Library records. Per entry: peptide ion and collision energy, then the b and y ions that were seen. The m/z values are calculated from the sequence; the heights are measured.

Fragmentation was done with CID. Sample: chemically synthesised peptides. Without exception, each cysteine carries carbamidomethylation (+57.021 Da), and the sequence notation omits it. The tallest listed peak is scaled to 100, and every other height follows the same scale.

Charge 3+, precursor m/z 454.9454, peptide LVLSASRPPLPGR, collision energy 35
213.160 12 [b2]
326.244 3 [b3]
364.227 1 [b7 2+]
413.276 1 [b4]
440.262 8 [y8 2+]
442.277 2 [y4]
475.780 7 [y9 2+]
484.313 1 [b5]
519.296 22 [y10 2+]
566.348 2 [b11 2+]
575.838 100 [y11 2+]
625.372 1 [y12 2+]

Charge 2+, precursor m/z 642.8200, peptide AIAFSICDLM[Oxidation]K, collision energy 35
185.128 4 [b2]
256.166 22 [b3]
294.148 7 [y2]
403.234 16 [b4]
407.232 6 [y3]
441.707 2 [y7 2+]
490.266 13 [b5]
515.241 20 [y8 2+]
522.259 25 [y4]
550.759 59 [y9 2+]
603.350 18 [b6]
607.301 4 [y10 2+]
682.290 70 [y5]
763.381 8 [b7]
795.374 42 [y6]
878.408 5 [b8]
882.406 100 [y7]
991.492 5 [b9]
1029.474 49 [y8]
1100.511 51 [y9]
1138.527 15 [b10]

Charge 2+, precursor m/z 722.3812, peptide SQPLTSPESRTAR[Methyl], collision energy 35
216.098 4 [b2]
260.172 2 [y2]
313.151 3 [b3]
361.219 5 [y3]
367.201 1 [y6 2+]
415.728 4 [y7 2+]
426.235 3 [b4]
459.244 8 [y8 2+]
509.767 6 [y9 2+]
517.320 1 [y4]
527.282 2 [b5]
542.275 1 [b10 2+]
566.309 2 [y10 2+]
592.799 3 [b11 2+]
604.353 28 [y5]
614.314 6 [b6]
614.836 100 [y11 2+]
678.865 3 [y12 2+]
711.367 2 [b7]
830.448 14 [y7]
840.410 1 [b8]
917.480 10 [y8]
1018.528 9 [y9]
1083.543 5 [b10]
1131.612 1 [y10]
1184.591 3 [b11]
1228.664 11 [y11]
1255.628 22 [b12]

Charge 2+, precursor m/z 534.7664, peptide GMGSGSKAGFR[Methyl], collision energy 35
189.069 12 [b2]
246.091 4 [b3]
296.682 3 [y5 2+]
303.139 2 [b7 2+]
333.123 4 [b4]
336.203 4 [y2]
338.658 1 [b8 2+]
340.198 3 [y6 2+]
368.709 7 [y7 2+]
390.144 3 [b5]
393.224 24 [y3]
412.225 24 [y8 2+]
440.735 100 [y9 2+]
464.262 40 [y4]
477.176 10 [b6]
506.256 25 [y10 2+]
592.357 15 [y5]
605.271 5 [b7]
676.308 12 [b8]
679.389 13 [y6]
733.330 1 [b9]
736.410 28 [y7]
823.442 9 [y8]
880.398 36 [b10]

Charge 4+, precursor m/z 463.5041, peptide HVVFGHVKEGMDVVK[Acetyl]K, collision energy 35
147.113 5 [y1]
208.647 8 [y3 2+]
210.799 1 [y5 3+]
226.455 2 [b6 3+]
237.135 10 [b2]
242.139 4 [b4 2+]
254.479 4 [y6 3+]
258.181 7 [y4 2+]
259.478 2 [b7 3+]
302.177 1 [b8 3+]
315.695 4 [y5 2+]
316.500 1 [y8 3+]
317.218 16 [y2]
336.203 9 [b3]
339.180 20 [b6 2+]
345.191 5 [b9 3+]
359.199 2 [y9 3+]
364.198 3 [b10 3+]
381.215 4 [y6 2+]
388.714 5 [b7 2+]
392.222 42 [y10 3+]
407.878 7 [b11 3+]
409.726 6 [y7 2+]
416.287 56 [y3]
437.908 17 [y11 3+]
446.220 100 [b12 3+]
452.761 24 [b8 2+]
474.247 3 [y8 2+]
479.243 15 [b13 3+]
483.271 5 [b4]
505.938 20 [y13 3+]
512.266 5 [b14 3+]
515.355 25 [y4]
517.283 7 [b9 2+]
538.294 13 [y9 2+]
538.961 25 [y14 3+]
540.293 15 [b5]
545.793 9 [b10 2+]
568.968 7 [b15 3+]
571.983 26 [y15 3+]
587.829 23 [y10 2+]
611.313 18 [b11 2+]
630.382 28 [y5]
656.358 8 [y11 2+]
668.827 22 [b12 2+]
677.352 2 [b6]
684.869 5 [y12 2+]
718.361 14 [b13 2+]
758.403 4 [y13 2+]
761.423 1 [y6]
767.895 7 [b14 2+]
776.420 4 [b7]

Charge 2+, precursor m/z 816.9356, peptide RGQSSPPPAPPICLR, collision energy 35
288.203 5 [y2]
342.188 5 [b3]
355.683 5 [b7 2+]
413.734 5 [y7 2+]
429.220 9 [b4]
448.234 5 [y3]
462.260 5 [y8 2+]
488.254 28 [b10 2+]
510.787 7 [y9 2+]
516.253 37 [b5]
536.780 7 [b11 2+]
559.313 21 [y10 2+]
561.318 5 [y4]
613.305 9 [b6]
646.345 7 [y12 2+]
658.370 9 [y5]
673.338 14 [b13 2+]
710.358 19 [b7]
729.880 7 [b14 2+]
738.885 51 [y14 2+]
755.423 49 [y6]
807.411 7 [b8]
826.460 5 [y7]
878.448 100 [b9]
923.513 12 [y8]
975.501 5 [b10]
1020.566 12 [y9]
1072.553 2 [b11]
1117.619 88 [y10]
1185.637 14 [b12]
1204.651 19 [y11]
1291.683 5 [y12]
1345.668 9 [b13]
1458.752 16 [b14]
1476.763 16 [y14]

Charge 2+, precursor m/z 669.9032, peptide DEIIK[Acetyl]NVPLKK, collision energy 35
245.077 32 [b2]
275.208 9 [y2]
321.179 1 [b5 2+]
349.732 2 [y6 2+]
358.161 39 [b3]
388.292 5 [y3]
427.735 8 [b7 2+]
434.784 5 [y7 2+]
471.245 16 [b4]
476.261 2 [b8 2+]
485.345 100 [y4]
491.326 28 [y8 2+]
547.868 75 [y9 2+]
584.413 16 [y5]
596.850 12 [b10 2+]
612.390 43 [y10 2+]
641.350 60 [b5]
698.456 48 [y6]
755.393 12 [b6]
854.462 58 [b7]
868.561 85 [y7]
951.515 15 [b8]
981.646 63 [y8]
1064.599 8 [b9]
1094.730 8 [y9]
1192.694 17 [b10]

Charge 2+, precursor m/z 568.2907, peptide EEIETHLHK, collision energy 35
259.092 35 [b2]
284.172 35 [y2]
372.177 9 [b3]
382.706 9 [y6 2+]
397.256 30 [y3]
439.248 100 [y7 2+]
495.238 43 [b8 2+]
501.219 9 [b4]
503.769 22 [y8 2+]
534.315 43 [y4]
635.362 87 [y5]
739.326 17 [b6]
764.405 83 [y6]
852.410 39 [b7]
877.489 61 [y7]
989.469 83 [b8]
1006.532 4 [y8]

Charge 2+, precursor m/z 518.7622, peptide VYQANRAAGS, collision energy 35
163.071 12 [y2]
234.108 6 [y3]
263.139 32 [b2]
288.148 2 [y6 2+]
305.146 9 [y4]
366.693 3 [b6 2+]
387.696 39 [y8 2+]
391.198 27 [b3]
402.212 13 [b7 2+]
437.730 79 [b8 2+]
461.247 17 [y5]
462.235 21 [b4]
466.241 100 [b9 2+]
469.228 30 [y9 2+]
575.290 29 [y6]
576.278 11 [b5]
646.327 63 [y7]
732.379 18 [b6]
774.385 83 [y8]
803.416 39 [b7]
874.453 63 [b8]
931.474 4 [b9]
937.449 3 [y9]

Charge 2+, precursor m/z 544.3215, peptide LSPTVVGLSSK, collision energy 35
201.123 2 [b2]
321.177 1 [y3]
444.263 100 [y9 2+]
487.779 2 [y10 2+]
491.282 3 [y5]
498.292 3 [b5]
590.351 6 [y6]
597.361 2 [b6]
689.419 2 [y7]
767.466 1 [b8]
887.520 14 [y9]

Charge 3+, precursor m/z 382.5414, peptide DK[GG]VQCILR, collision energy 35
144.605 2 [y2 2+]
175.119 13 [y1]
179.590 1 [b2 2+]
201.147 7 [y3 2+]
229.124 7 [b3 2+]
281.163 32 [y4 2+]
288.203 97 [y2]
293.153 31 [b4 2+]
345.192 42 [y5 2+]
358.172 43 [b2]
373.169 100 [b5 2+]
394.726 49 [y6 2+]
401.287 69 [y3]
429.711 37 [b6 2+]
457.241 28 [b3]
486.253 7 [b7 2+]
515.795 18 [y7 2+]
561.318 76 [y4]
585.299 12 [b4]
689.376 5 [y5]
745.330 8 [b5]

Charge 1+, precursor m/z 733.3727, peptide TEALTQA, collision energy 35
218.114 1 [y2]
231.098 2 [b2]
302.135 12 [b3]
319.161 28 [y3]
415.219 19 [b4]
432.245 16 [y4]
503.282 29 [y5]
516.266 45 [b5]
644.325 100 [b6]

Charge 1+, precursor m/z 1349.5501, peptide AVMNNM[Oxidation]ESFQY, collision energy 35
530.239 2 [b5]
544.240 3 [y4]
673.283 3 [y5]
677.275 9 [b6]
806.317 16 [b7]
820.318 10 [y6]
893.349 17 [b8]
934.361 16 [y7]
1040.418 45 [b9]
1048.404 13 [y8]
1168.476 100 [b10]
1179.445 34 [y9]